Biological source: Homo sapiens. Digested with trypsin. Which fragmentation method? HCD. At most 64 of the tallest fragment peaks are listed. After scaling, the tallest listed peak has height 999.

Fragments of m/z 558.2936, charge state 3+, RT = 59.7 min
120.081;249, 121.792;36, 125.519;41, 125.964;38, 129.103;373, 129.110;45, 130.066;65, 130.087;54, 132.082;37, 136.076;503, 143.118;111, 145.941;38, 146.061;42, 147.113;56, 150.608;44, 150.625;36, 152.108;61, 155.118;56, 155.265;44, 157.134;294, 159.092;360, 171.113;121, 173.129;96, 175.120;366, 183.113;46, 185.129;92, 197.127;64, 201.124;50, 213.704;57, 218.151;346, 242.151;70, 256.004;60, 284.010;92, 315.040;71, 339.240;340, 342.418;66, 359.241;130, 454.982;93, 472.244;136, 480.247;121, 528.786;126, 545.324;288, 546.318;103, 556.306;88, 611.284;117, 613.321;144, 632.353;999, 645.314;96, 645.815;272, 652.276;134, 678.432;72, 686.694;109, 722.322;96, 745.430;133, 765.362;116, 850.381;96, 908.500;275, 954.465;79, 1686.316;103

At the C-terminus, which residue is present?
Arginine, written R.

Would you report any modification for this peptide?
Modifications to report: none.

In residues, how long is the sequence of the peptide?
Residue count: 13.

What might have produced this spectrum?
1. MKNDYIYLSWLAR	99%

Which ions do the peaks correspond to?
Y immonium 136.076, W immonium 159.092, y1+ 175.120, y3+ 359.241, y4+ 545.324, y5+ 632.353, b5+ 652.276, y6+ 745.430, b6+ 765.362, y7+ 908.500

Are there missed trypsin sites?
Uncut after K2; total 1.

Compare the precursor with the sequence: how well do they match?
The calculated m/z is 558.2887, so the error is +8.8 ppm.

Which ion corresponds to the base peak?
m/z 632.353, ion y5+, the last 5 residues (SWLAR), charge 1+.